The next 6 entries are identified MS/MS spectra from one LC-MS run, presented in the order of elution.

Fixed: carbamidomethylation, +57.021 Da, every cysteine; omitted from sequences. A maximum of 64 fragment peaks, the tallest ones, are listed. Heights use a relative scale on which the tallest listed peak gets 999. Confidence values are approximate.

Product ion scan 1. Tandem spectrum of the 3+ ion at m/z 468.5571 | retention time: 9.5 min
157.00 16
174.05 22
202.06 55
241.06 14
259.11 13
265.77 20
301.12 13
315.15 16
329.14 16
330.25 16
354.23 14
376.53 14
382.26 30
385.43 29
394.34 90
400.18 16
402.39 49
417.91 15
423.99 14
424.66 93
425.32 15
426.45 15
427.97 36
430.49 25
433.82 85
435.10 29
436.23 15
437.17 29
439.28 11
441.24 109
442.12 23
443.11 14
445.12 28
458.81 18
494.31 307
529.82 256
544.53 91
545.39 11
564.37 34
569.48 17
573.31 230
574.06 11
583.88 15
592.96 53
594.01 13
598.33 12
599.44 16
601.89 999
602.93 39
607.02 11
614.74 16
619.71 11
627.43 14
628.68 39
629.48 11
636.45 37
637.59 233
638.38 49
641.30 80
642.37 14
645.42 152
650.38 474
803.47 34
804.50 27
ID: NSGSAAEQEQARR
Est. probability: 0.99
Could also be: none found
Modified residues: none
Mass error: -3.9 ppm
Share of listed intensity explained: 58%
Fragment ions: 174.05 a2 | 202.06 b2 | 265.77 y4^2 | 394.34 y6^2 | 402.39 y3 | 424.66 y12-H2O^3 | 494.31 y8^2 | 529.82 y9^2 | 564.37 y10-H2O^2 | 573.31 y10^2 | 592.96 y11-H2O^2 | 601.89 y11^2 | 636.45 y12-H2O^2 | 641.30 y5-H2O | 642.37 y5-H2O 13C | 645.42 y12^2

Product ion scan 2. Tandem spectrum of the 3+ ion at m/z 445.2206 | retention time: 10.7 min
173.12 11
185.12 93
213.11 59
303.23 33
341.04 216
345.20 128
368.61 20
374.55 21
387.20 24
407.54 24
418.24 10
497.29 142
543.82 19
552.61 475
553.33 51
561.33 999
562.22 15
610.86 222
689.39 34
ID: IVQNCGTEKER
Est. probability: 0.90
Could also be: none found
Modified residues: only the fixed ones
Mass error: -4.2 ppm
Share of listed intensity explained: 88%
Fragment ions: 185.12 a2 | 213.11 b2 | 341.04 b3 | 374.55 y9^3 | 387.20 b7^2 | 407.54 y10^3 | 497.29 y8^2 | 552.61 y9-H2O^2 or y9-NH3^2 | 561.33 y4 or y9^2 | 610.86 y10^2

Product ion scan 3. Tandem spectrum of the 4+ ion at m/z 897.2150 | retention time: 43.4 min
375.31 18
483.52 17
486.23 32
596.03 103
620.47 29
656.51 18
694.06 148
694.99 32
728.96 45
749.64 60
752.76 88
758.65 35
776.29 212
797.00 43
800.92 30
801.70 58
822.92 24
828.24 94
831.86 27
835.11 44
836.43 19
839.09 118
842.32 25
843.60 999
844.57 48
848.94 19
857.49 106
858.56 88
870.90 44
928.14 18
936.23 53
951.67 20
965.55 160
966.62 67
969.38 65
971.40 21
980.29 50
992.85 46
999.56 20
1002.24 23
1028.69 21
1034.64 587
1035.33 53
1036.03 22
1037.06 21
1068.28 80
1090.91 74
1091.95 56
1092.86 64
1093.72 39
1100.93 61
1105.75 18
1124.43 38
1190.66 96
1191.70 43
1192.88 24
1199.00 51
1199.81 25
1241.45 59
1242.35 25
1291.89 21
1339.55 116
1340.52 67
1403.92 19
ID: TDPATPVVKPVPEAPKGGEAEEPVPKPYSQDLSR
Est. probability: 0.99
Could also be: none found
Modified residues: none
Mass error: -1.5 ppm
Share of listed intensity explained: 34%
Fragment ions: 375.31 y3 | 486.23 b5 | 596.03 y10^2 | 694.06 y12^2 | 752.76 y21^3 | 822.92 y14^2 | 828.24 y23^3 | 965.55 y8 | 966.62 y8 13C | 1034.64 y29^3 | 1068.28 y30^3 | 1190.66 y10 | 1191.70 y10 13C | 1339.55 y25^2

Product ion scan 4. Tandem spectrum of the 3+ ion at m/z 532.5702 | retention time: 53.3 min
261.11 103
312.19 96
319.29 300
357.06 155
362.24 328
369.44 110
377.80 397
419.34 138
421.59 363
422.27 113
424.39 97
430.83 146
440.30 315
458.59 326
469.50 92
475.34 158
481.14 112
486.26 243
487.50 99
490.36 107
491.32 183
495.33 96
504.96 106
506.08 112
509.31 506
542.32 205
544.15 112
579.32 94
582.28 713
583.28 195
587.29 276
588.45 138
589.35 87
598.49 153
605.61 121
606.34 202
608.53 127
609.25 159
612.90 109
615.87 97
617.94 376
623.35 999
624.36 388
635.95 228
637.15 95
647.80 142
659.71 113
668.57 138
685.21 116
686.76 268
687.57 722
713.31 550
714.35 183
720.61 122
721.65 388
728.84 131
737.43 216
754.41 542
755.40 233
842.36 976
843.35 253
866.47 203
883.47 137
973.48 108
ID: [Gln->pyro-Glu]-QGHIYMEMNFTNK
Est. probability: 0.99
Could also be: none found
Modified residues: cyclisation to pyroglutamate on the N-terminus
Mass error: -1.3 ppm
Share of listed intensity explained: 52%
Fragment ions: 261.11 y2 | 312.19 y5^2 | 362.24 y3 | 377.80 y6^2 | 421.59 b7^2 | 491.32 y4-H2O | 509.31 y4 | 544.15 b9^2 | 582.28 b5 | 583.28 b5 13C | 606.34 y5-NH3 | 617.94 b10^2 | 623.35 y5 | 624.36 y5 13C | 668.57 b11^2 | 713.31 b6 | 754.41 y6 | 755.40 y6 13C | 842.36 b7 | 843.35 b7 13C | 883.47 y7 | 973.48 b8

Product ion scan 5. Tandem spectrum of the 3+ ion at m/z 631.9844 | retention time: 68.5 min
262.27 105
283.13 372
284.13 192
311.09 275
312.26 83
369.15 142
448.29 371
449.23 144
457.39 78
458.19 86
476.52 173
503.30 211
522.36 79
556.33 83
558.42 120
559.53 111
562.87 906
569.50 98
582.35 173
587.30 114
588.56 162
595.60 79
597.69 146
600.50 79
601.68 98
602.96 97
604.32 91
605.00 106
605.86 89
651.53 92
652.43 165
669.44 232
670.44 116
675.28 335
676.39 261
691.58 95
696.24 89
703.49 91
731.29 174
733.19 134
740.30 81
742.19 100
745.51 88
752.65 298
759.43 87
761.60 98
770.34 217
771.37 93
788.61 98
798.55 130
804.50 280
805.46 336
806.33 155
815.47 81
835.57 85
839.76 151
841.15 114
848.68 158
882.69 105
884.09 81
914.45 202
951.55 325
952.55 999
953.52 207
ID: VVEEVLTPLGDCFM[Oxidation]LR
Est. probability: 0.99
Could also be: none found
Modified residues: oxidation on M14
Mass error: -3.3 ppm
Share of listed intensity explained: 21%
Fragment ions: 457.39 b4 | 556.33 b5 | 562.87 y9^2 | 582.35 y4 | 669.44 b6 | 670.44 b6 13C | 742.19 y5 | 770.34 b7 | 771.37 b7 13C | 848.68 y14^2 | 914.45 y7

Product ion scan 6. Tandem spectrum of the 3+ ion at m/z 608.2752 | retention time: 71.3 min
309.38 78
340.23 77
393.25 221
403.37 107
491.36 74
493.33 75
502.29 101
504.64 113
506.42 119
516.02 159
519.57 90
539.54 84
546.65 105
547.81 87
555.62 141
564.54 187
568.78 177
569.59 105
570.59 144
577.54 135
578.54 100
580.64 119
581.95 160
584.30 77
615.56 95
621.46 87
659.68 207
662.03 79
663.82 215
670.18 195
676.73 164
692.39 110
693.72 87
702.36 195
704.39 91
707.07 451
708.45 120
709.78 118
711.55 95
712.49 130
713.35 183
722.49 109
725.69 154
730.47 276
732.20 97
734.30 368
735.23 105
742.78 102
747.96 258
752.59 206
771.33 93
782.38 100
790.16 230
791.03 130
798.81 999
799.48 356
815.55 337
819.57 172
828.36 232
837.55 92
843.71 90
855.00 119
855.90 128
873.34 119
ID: YFCELCLDDTLFAR
Est. probability: 0.90
Could also be: none found
Modified residues: only the fixed ones
Mass error: -1.5 ppm
Share of listed intensity explained: 14%
Fragment ions: 393.25 y3 | 506.42 y4 | 676.73 y11^2 | 707.07 b11-H2O^2 | 713.35 b5 | 722.49 y6 | 837.55 y7 | 873.34 b6

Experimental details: Species in the dataset: Mus musculus and Rattus norvegicus. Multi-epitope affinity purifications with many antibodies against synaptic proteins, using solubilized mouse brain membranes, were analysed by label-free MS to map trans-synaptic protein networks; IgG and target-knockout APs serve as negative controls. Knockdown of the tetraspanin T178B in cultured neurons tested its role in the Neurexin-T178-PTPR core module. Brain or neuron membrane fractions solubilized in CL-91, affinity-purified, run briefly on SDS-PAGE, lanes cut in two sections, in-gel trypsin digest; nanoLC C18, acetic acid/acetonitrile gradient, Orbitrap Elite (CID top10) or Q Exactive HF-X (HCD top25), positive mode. Enzyme used for proteolysis: trypsin. Note that fragmentation was by CID. Fragment tolerance: 0.5 m/z.